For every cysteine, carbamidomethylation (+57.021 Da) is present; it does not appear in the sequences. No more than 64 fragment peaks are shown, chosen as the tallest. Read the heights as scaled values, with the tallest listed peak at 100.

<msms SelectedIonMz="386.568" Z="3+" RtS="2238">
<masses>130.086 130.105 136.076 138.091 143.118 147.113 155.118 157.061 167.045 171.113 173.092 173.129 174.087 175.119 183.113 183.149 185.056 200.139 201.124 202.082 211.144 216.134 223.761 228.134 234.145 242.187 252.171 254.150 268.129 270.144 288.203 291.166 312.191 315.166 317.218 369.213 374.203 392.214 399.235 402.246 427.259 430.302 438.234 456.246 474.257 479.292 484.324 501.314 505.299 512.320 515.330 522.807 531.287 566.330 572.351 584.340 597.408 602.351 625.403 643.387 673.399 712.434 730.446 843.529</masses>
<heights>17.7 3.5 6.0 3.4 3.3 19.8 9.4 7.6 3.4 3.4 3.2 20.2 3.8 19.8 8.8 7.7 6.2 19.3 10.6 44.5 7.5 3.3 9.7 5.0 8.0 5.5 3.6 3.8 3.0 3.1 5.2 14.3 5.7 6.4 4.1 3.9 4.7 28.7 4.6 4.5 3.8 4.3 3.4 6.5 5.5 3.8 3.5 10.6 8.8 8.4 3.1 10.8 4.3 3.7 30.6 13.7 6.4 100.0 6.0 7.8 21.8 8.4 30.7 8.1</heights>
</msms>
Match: LSNIKPLTGSK
Chance of being right: 99%
Formula: C51H92N14O16
Share of listed intensity explained: 65%
Backbone bonds with an ion: 10 of 10
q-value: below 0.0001
Interpreted peaks:
  147.11 y1
  234.15 y2
  291.17 y3
  392.21 y4
  505.30 y5
  602.35 y6
  730.45 y7
  843.53 y8
  479.29 y9++
  522.81 y10++
  201.12 b2
  315.17 b3
  130.09 y1-NH3
  216.13 y2-H2O
  374.20 y4-H2O
  584.34 y6-H2O
  712.43 y7-H2O
  183.11 b2-H2O
  173.13 a2
  174.09 SN-CO internal
  183.15 PL-CO internal
  200.14 NI-CO internal
  202.08 SN internal
  211.14 PL internal
  228.13 NI internal
  242.19 IK internal
  312.19 PLT internal
  369.21 PLTG internal
  456.25 PLTGS internal

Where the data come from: organism=Cajanus cajan. Conditions of this sample: material: leaf. The digestion used trypsin. The experiment used Q Exactive HF as its mass spectrometer.